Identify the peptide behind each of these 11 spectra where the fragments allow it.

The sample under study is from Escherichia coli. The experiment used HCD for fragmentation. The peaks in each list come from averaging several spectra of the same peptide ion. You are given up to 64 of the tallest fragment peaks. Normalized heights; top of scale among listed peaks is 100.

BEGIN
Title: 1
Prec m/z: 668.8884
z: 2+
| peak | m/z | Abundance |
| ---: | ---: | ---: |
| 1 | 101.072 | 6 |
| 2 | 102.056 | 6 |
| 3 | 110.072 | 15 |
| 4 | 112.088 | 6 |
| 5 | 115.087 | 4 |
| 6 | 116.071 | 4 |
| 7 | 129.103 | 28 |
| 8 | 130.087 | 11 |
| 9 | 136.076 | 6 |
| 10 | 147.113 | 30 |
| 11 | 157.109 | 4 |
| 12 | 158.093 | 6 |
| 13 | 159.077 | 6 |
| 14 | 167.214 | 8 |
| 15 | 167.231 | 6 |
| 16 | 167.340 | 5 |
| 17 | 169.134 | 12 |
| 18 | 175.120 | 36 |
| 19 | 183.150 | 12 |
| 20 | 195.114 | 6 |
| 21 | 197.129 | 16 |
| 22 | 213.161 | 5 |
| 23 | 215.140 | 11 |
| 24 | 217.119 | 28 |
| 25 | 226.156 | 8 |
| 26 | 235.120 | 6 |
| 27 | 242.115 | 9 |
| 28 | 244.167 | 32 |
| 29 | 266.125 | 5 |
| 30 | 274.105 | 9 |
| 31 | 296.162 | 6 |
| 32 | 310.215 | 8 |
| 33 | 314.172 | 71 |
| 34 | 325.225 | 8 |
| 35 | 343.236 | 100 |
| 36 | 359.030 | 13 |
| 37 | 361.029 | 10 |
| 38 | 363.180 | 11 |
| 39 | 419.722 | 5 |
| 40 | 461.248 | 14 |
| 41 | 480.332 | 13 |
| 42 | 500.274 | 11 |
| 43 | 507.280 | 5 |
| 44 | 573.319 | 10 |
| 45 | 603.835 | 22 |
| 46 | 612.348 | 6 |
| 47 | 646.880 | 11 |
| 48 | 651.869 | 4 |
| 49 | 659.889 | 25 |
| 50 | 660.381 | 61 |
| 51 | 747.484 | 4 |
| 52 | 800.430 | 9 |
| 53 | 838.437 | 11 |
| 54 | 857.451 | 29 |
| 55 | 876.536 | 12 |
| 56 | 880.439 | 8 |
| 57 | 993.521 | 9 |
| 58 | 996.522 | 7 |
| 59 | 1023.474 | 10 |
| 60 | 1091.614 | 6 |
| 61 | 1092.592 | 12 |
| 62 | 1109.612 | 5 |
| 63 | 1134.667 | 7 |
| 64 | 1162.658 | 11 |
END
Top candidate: LPLRGPIENTAR [firm]
Monoisotopic mass: 1335.7623 Da
Peaks accounted for: precursor-NH3^2 = 660.38, y1 = 175.12, y8 = 857.45, precursor-H2O^2 = 659.89, y11-NH3^2 = 603.84, y4 = 461.25, b4 = 480.33, a2 = 183.15, b8 = 876.54, b11 = 1162.66, b11-NH3^2 = 573.32, y7 = 800.43, y9-NH3 = 996.52, a11 = 1134.67, imm(E) = 102.06, y11^2 = 612.35, imm(R-NH3) = 112.09, y1-NH3 = 158.09, y10-NH3 = 1109.61, y9^2 = 507.28, b7 = 747.48, y1-H2O = 157.11

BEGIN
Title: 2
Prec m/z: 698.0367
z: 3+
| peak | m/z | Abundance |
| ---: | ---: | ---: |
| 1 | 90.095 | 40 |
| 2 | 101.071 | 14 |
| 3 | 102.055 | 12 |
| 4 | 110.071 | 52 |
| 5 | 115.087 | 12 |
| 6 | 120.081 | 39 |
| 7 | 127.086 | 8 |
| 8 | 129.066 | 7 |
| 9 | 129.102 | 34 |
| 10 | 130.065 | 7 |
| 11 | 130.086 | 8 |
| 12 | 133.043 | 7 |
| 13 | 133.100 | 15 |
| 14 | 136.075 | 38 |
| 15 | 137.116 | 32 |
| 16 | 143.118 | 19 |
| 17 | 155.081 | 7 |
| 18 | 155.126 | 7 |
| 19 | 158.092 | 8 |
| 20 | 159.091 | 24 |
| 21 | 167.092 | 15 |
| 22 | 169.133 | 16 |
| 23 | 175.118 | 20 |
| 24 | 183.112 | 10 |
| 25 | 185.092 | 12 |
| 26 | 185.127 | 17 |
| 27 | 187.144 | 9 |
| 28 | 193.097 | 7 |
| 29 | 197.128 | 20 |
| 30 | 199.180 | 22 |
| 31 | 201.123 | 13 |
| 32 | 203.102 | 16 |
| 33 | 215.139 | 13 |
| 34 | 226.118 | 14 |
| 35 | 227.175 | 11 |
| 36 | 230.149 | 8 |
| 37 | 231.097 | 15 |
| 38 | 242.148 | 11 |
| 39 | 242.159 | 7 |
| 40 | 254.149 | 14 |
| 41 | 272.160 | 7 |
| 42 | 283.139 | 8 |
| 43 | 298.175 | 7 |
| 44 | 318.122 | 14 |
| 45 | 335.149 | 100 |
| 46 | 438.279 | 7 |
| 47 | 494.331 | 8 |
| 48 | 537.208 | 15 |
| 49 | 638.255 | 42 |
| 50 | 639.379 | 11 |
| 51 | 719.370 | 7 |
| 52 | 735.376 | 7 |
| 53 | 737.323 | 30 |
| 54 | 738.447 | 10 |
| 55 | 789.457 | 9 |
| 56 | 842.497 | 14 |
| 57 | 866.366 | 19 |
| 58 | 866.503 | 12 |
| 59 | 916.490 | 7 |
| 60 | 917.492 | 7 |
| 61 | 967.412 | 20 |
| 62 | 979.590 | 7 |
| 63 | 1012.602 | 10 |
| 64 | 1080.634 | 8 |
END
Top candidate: LLTKESGLLGLTEVTSDC(+57.02)R [firm]
Monoisotopic mass: 2091.0882 Da
Peaks accounted for: y2 = 335.15, y5 = 638.26, y6 = 737.32, a2 = 199.18, y8 = 967.41, y1 = 175.12, y7 = 866.37, y4 = 537.21, b8 = 842.50, y2-NH3 = 318.12, internal GLT-H2O = 254.15, imm(E) = 102.06, b2 = 227.18, b10 = 1012.60, y1-NH3 = 158.09, internal GLT = 272.16, imm(C(cam)) = 133.04

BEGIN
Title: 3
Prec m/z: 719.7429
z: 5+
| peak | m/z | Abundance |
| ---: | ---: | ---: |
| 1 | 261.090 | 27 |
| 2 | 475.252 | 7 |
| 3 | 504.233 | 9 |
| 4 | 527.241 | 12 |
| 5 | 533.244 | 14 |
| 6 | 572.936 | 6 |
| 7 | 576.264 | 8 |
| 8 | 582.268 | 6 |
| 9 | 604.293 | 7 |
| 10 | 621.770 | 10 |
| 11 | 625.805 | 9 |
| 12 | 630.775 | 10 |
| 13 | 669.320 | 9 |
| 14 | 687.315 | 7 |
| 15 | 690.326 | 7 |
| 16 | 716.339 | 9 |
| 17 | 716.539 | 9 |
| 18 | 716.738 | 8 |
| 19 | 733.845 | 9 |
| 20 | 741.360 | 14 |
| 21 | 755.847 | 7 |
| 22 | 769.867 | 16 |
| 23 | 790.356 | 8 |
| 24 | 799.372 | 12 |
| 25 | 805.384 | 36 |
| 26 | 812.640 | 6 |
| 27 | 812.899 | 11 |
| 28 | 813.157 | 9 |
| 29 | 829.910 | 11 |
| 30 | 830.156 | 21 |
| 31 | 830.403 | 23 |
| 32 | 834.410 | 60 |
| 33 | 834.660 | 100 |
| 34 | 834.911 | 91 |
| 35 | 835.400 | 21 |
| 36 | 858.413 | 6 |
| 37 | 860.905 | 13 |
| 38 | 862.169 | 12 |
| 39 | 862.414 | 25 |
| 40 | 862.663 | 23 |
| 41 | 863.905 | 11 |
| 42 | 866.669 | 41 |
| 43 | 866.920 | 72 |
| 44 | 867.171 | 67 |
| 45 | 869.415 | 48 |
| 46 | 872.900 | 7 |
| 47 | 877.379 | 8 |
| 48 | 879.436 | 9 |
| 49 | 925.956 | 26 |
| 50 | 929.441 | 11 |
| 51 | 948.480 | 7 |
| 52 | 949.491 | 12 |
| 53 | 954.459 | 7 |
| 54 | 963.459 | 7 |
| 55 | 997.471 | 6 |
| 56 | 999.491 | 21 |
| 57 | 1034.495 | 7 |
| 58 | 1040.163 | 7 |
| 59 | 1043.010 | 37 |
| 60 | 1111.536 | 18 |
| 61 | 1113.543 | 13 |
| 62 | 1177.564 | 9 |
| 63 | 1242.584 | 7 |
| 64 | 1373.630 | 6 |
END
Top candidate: MESGHRFDAQTLHSFIQAVFRQMGSEEQEAK [good]
Monoisotopic mass: 3593.6780 Da
Peaks accounted for: y15^2 = 869.42, y18^2 = 1043.01, y14^2 = 805.38, b2 = 261.09, y16^2 = 925.96, y17^2 = 999.49, y19^2 = 1111.54, y13^2 = 769.87, b14^3 = 533.24, y19^3 = 741.36, y15-NH3^2 = 860.91, b16^2 = 929.44, b11^2 = 630.78, b11-H2O^2 = 621.77, precursor-NH3^5 iso1 = 716.54, precursor-NH3^5 = 716.34, b13^3 = 504.23, b14-H2O^2 = 790.36, precursor-NH3^5 iso2 = 716.74, y18-NH3^2 = 1034.50, b13^2 = 755.85, b12^2 = 687.32, b15^2 = 872.90, y5 = 604.29, y4 = 475.25, b12 = 1373.63, b15^3 = 582.27

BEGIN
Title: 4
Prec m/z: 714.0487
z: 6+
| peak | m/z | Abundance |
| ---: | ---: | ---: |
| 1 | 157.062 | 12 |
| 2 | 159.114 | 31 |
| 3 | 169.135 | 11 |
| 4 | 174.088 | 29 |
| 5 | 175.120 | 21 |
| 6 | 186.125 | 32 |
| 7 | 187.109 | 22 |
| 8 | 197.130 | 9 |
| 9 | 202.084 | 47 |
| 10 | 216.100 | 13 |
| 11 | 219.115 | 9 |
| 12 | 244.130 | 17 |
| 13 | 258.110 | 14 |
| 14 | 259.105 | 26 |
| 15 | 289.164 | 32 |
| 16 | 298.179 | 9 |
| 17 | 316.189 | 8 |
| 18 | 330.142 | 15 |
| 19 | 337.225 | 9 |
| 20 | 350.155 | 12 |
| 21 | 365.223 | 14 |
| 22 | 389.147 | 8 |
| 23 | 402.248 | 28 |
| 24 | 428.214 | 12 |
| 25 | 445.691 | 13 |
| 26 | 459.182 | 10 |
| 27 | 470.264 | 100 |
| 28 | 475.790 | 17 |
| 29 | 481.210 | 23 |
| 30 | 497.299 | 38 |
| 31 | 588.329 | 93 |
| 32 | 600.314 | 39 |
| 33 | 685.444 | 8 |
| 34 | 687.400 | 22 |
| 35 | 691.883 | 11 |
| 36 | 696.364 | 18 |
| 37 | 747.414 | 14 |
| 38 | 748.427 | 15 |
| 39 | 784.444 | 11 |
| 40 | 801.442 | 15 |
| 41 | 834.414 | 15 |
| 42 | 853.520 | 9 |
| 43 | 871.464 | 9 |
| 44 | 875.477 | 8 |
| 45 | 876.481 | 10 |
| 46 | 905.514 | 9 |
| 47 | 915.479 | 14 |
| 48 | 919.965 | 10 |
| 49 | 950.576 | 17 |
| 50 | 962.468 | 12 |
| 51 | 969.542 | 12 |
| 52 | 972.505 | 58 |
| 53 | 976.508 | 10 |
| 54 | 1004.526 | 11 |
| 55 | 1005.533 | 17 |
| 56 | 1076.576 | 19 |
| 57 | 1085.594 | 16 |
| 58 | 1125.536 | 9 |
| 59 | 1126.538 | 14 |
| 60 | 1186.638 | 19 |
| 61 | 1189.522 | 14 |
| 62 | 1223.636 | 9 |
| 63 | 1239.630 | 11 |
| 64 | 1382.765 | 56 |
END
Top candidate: MLAPGVHIYTATHPIDPVARNSGAELGKPVTIGNNVWIGGR [good]
Monoisotopic mass: 4278.2484 Da
Peaks accounted for: y5 = 588.33, y9 = 972.51, y13 = 1382.77, y3 = 289.16, y4 = 402.25, internal NSG = 259.11, y6 = 687.40, y1 = 175.12, y11 = 1186.64, y10 = 1085.59, internal NSGA = 330.14, y7 = 801.44, y8 = 915.48, y14-NH3^2 = 747.41, internal GAE = 258.11, internal SGA = 216.10, y19^2 = 969.54, y15^2 = 784.44, y13^2 = 691.88, y17^2 = 905.51, internal PVT = 298.18

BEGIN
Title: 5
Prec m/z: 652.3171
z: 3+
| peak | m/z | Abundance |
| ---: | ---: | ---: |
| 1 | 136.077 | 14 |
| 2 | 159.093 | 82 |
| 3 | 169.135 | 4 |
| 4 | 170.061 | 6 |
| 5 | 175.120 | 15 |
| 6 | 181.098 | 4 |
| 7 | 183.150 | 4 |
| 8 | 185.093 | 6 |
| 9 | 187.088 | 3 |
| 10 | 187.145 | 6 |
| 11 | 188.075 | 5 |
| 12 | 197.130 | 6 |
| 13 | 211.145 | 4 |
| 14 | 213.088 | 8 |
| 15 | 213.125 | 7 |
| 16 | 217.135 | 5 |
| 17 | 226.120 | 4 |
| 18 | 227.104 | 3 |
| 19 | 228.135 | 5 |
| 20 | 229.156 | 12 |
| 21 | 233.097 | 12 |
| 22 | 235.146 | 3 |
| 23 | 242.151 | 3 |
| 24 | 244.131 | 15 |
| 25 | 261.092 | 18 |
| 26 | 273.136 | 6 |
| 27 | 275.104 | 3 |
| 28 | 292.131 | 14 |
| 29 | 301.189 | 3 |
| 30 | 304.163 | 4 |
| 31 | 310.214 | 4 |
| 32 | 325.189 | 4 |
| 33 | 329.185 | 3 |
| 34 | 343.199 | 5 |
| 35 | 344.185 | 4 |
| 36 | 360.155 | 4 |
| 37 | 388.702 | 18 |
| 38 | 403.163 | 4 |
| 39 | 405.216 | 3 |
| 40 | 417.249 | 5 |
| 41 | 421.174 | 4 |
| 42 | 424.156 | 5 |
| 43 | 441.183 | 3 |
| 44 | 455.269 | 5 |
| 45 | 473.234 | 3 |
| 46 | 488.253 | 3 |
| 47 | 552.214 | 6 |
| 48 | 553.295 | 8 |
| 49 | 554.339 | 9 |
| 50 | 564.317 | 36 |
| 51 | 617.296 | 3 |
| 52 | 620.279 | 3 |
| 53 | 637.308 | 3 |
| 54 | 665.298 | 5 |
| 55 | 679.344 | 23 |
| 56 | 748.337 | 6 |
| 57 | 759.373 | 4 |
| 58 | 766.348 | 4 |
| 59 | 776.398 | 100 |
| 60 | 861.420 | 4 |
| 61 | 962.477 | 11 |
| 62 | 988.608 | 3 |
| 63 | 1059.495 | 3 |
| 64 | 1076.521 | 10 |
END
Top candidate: MEYQLTLNWPDFLER [firm]
Monoisotopic mass: 1953.9295 Da
Peaks accounted for: y6 = 776.40, imm(W) = 159.09, y4 = 564.32, y5 = 679.34, b2 = 261.09, y6^2 = 388.70, y1 = 175.12, imm(Y) = 136.08, internal YQ = 292.13, a2 = 233.10, y7 = 962.48, y8 = 1076.52, internal PD = 213.09, b4 = 552.21, b6-H2O = 748.34, internal PD-CO = 185.09, internal LN = 228.14, internal QLT = 343.20, y3 = 417.25, b5 = 665.30, b3 = 424.16, internal PDF = 360.16, internal QLT-H2O = 325.19, y6-NH3 = 759.37, b7-H2O = 861.42, y2 = 304.16, b6 = 766.35, internal EYQ-H2O = 403.16, internal EYQ = 421.17, y8-NH3 = 1059.50, a5 = 637.31, internal QL = 242.15, internal YQL = 405.22, y7-NH3^2 = 473.23, internal TLN = 329.19

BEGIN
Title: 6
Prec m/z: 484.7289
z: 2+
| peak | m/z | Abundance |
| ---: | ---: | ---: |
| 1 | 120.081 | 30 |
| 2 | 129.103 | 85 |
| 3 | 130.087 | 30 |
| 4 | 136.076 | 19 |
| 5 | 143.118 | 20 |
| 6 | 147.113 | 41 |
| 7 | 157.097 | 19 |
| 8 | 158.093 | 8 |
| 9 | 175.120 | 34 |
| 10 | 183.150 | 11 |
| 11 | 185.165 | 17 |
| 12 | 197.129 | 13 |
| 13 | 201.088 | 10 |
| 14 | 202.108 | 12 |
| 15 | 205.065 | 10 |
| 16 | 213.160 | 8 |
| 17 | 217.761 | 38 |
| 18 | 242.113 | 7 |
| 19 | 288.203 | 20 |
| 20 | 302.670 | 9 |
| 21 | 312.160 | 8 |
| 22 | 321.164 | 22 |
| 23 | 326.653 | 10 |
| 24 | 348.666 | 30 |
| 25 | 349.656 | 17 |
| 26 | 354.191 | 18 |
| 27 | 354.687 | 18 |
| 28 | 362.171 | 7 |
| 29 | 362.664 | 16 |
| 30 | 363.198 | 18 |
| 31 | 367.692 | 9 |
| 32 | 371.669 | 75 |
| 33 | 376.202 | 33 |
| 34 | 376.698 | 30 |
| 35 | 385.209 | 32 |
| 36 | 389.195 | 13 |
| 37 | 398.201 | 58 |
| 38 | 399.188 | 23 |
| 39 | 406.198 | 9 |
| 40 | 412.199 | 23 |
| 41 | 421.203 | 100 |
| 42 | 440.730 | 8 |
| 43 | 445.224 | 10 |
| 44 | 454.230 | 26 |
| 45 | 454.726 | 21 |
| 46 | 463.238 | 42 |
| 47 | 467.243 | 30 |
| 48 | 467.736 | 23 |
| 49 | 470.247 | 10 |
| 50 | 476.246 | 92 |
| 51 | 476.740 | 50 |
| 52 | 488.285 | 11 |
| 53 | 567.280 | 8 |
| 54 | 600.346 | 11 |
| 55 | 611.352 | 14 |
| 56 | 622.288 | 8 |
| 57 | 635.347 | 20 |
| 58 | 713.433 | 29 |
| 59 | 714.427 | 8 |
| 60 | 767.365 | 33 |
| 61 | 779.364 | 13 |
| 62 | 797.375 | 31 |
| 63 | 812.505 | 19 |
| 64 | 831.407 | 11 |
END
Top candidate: M(+15.99)GEFAELR [good]
Monoisotopic mass: 967.4433 Da
Peaks accounted for: y1 = 175.12, imm(F) = 120.08, y5 = 635.35, y2 = 288.20, y4 = 488.29, b2 = 205.07, y1-NH3 = 158.09

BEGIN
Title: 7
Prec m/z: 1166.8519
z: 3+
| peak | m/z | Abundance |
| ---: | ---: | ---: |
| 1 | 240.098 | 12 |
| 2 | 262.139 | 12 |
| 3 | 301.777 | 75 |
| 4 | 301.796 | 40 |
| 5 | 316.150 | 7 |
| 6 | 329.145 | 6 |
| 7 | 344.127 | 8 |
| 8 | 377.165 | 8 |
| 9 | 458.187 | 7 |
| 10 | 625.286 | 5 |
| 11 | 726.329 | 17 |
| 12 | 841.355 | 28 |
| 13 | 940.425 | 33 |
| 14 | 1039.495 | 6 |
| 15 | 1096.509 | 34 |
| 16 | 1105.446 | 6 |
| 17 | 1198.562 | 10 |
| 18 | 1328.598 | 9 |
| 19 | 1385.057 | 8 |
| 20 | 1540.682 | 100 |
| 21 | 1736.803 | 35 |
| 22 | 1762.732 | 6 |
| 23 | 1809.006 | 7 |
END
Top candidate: LSDVDMSGNGETVAEQEPVPDMTGVVDTTFDDK [good]
Monoisotopic mass: 3497.5338 Da
Peaks accounted for: y14 = 1540.68, y16 = 1736.80, y10 = 1096.51, y8 = 940.43, y7 = 841.36, y6 = 726.33, y2 = 262.14, y12 = 1328.60, internal PDM = 344.13, y3 = 377.17, b3 = 316.15, internal AEQE = 458.19, internal AEQ = 329.15, y9 = 1039.50, b11 = 1105.45, b17 = 1762.73, y5 = 625.29

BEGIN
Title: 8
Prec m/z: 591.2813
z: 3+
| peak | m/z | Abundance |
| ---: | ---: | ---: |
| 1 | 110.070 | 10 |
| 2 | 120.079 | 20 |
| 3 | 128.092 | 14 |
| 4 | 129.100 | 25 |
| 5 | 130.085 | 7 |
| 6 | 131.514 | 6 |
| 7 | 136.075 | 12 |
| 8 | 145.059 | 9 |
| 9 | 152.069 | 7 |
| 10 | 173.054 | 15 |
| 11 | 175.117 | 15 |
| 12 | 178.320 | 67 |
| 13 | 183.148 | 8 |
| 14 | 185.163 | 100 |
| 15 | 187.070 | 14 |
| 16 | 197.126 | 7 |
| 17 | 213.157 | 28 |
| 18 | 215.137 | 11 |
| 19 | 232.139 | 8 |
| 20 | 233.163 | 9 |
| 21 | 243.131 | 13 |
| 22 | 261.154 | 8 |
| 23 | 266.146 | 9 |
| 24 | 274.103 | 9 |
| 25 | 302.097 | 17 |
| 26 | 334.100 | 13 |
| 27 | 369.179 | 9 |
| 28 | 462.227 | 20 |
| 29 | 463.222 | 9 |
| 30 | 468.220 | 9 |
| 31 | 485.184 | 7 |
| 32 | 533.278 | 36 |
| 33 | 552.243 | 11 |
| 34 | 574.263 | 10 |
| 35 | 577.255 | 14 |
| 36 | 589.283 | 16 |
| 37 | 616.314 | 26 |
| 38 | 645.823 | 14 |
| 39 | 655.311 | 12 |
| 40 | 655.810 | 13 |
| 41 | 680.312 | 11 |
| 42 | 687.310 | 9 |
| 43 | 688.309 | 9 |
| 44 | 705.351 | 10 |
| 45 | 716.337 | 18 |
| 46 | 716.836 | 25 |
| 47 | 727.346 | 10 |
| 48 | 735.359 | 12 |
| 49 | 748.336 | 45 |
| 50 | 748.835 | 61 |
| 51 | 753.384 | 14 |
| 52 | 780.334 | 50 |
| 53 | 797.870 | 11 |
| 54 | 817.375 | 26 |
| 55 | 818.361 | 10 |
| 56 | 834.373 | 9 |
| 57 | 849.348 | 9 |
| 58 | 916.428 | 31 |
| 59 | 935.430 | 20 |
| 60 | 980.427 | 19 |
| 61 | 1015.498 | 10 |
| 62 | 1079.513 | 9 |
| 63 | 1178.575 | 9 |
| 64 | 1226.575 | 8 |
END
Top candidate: LVGEM(+15.99)FVYHM(+15.99)PFNR [firm]
Monoisotopic mass: 1770.8222 Da
Peaks accounted for: a2 = 185.16, y12-CH4SO^2 iso1 = 748.84, y12^2 = 780.33, y12-CH4SO^2 = 748.34, y4 = 533.28, y7-CH4SO = 916.43, b2 = 213.16, y6 = 817.38, y5-CH4SO = 616.31, imm(F) = 120.08, y7 = 980.43, y1 = 175.12, y10-CH4SO^2 iso1 = 655.81, internal GEM(+15.99) = 334.10, imm(Y) = 136.08, y10-CH4SO^2 = 655.31, y5 = 680.31, y8-CH4SO = 1015.50, imm(H) = 110.07, y10^2 = 687.31, y8 = 1079.51, y9 = 1226.58

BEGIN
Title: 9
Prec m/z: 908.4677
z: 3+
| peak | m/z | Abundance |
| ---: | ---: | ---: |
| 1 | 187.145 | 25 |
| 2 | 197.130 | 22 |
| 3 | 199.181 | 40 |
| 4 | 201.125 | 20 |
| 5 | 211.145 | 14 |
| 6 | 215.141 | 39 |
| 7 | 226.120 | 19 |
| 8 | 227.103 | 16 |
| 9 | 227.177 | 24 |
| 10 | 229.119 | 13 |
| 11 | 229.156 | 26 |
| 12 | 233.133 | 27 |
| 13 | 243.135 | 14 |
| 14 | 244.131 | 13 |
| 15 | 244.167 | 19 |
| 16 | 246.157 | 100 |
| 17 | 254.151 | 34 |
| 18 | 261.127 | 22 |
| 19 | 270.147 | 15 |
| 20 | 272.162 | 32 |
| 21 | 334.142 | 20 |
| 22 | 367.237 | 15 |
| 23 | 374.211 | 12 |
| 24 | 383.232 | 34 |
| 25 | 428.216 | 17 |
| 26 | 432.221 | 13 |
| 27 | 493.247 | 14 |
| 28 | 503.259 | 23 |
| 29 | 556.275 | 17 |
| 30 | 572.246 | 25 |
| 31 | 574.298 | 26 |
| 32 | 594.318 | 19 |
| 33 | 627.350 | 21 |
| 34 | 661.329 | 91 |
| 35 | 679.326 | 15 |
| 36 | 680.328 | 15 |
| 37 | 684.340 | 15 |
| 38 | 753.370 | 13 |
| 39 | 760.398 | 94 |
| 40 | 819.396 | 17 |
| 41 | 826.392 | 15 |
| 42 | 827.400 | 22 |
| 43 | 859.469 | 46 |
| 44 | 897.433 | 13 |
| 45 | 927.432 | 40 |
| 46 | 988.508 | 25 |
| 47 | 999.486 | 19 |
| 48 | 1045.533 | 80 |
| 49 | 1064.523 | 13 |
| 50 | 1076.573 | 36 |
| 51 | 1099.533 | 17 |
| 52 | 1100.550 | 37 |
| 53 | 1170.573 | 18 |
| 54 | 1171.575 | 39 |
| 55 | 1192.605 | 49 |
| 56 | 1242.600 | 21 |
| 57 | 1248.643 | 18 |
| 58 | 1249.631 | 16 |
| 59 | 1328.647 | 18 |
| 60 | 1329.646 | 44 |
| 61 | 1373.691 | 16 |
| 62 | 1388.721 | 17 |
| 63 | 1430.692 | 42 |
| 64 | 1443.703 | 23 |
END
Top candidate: LLPATSAQEKYDTLFGEVVSAAADAR [good]
Monoisotopic mass: 2722.3814 Da
Peaks accounted for: y2 = 246.16, y8 = 760.40, y7 = 661.33, y11 = 1045.53, y12 = 1192.61, y9 = 859.47, a2 = 199.18, internal LPAT = 383.23, y6 = 574.30, y10 = 988.51, b2 = 227.18, y5 = 503.26, internal FGE = 334.14, internal PATSA = 428.22, y14-H2O = 1388.72, internal PATSAQ = 556.28, internal PAT = 270.15, y4 = 432.22

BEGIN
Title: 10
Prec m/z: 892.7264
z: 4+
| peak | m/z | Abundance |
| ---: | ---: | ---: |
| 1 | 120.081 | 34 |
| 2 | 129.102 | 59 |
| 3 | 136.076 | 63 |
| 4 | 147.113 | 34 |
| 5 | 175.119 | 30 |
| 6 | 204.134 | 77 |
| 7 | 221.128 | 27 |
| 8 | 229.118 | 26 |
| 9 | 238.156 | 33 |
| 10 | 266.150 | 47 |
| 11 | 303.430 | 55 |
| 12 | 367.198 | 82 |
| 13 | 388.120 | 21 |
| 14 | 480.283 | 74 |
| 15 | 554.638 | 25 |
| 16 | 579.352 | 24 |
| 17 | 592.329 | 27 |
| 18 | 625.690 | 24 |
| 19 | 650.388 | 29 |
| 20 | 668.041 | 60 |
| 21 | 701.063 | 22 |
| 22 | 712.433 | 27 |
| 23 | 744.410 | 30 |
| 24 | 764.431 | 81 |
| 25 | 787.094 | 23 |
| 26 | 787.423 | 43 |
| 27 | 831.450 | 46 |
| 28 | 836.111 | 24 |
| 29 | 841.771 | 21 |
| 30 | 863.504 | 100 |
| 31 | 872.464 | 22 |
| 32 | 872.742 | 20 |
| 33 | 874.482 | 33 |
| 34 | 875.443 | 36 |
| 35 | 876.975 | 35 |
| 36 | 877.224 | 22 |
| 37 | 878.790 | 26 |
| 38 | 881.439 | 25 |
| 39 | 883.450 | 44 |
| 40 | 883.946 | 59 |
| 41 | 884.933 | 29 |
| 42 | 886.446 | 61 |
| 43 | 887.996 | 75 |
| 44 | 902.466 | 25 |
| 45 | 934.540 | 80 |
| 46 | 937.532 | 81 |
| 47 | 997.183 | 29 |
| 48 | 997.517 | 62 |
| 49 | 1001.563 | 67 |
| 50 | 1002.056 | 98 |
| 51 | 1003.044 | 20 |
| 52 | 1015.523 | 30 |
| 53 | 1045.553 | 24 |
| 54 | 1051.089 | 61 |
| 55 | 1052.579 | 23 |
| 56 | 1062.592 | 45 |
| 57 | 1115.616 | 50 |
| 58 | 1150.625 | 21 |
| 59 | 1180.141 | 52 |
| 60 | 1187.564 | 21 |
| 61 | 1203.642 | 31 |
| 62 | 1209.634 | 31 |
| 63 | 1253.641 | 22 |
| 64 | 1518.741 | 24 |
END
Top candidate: LRIITDNLKQEEHAIVQVEEM(+15.99)QAVNAVLYGK [firm]
Monoisotopic mass: 3566.8767 Da
Peaks accounted for: y8 = 863.50, b17^2 iso1 = 1002.06, y3 = 367.20, y7 = 764.43, b16^2 = 937.53, y9 = 934.54, y2 = 204.13, b15^2 = 888.00, y4 = 480.28, b17^2 = 1001.56, imm(Y) = 136.08, b26^3 iso1 = 997.52, b18^2 = 1051.09, b17^3 = 668.04, y1-H2O = 129.10, b20^2 = 1180.14, b19^2 = 1115.62, b14^2 = 831.45, y10 = 1062.59, b13-NH3^2 = 787.42, y1 = 147.11, y11 = 1209.63, b26^3 = 997.18, y6 = 650.39, b15^3 = 592.33, b6 = 712.43, internal VE = 229.12, b22^3 = 878.79, b14^3 = 554.64, b23^3 = 902.47, b21^3 = 836.11, y5 = 579.35, b20^3 = 787.09, b18^3 = 701.06, b21^2 = 1253.64

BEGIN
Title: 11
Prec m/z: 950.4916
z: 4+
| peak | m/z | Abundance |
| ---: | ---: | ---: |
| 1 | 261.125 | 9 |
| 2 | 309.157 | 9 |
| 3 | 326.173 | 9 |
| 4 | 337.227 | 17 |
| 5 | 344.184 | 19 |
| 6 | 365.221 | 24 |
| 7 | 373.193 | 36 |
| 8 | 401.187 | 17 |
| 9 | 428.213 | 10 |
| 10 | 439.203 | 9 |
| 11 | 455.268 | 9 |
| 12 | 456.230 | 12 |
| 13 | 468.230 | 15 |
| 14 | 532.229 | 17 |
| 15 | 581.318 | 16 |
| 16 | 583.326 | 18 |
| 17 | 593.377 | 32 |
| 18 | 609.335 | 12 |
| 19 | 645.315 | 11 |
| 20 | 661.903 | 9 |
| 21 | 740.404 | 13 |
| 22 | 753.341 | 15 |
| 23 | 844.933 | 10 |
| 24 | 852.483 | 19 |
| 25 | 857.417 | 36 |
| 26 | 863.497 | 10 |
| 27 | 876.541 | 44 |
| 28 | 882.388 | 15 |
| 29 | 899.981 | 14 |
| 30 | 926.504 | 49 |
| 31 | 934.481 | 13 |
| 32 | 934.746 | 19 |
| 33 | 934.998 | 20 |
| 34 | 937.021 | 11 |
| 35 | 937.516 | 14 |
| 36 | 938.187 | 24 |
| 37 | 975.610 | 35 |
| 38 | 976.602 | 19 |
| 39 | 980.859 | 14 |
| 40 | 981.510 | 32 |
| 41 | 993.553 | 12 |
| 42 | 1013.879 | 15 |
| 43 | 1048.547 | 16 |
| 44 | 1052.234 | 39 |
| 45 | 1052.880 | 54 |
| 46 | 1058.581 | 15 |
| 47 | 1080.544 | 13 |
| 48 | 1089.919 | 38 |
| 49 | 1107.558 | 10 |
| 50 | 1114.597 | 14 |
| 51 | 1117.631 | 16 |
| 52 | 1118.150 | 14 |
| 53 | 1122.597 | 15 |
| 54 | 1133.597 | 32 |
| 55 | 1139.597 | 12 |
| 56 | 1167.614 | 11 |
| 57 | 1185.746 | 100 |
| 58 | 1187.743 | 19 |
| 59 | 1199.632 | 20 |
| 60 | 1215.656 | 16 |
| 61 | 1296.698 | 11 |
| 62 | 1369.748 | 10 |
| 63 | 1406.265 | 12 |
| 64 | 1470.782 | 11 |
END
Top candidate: M(+15.99)GPVMLDVEGYELDAEEREILAHPLVGGLILFTR [tentative]; or MGPVM(+15.99)LDVEGYELDAEEREILAHPLVGGLILFTR [tentative]
Peaks accounted for (first sequence): y11 = 1185.75, y8 = 876.54, y28^3 = 1052.23, y29^3 = 1089.92, a4 = 373.19, y9 = 975.61, y11^2 = 593.38, y30^3 = 1133.60, y9 iso1 = 976.60, b5 = 532.23, b4 = 401.19, y20^2 = 1117.63, b6-CH4SO = 581.32, y27^3 = 1013.88, b5-CH4SO = 468.23, y20^2 iso1 = 1118.15, y26^3 = 980.86, y25^2 = 1406.27, b6 = 645.32, y26^2 = 1470.78, y12^2 = 661.90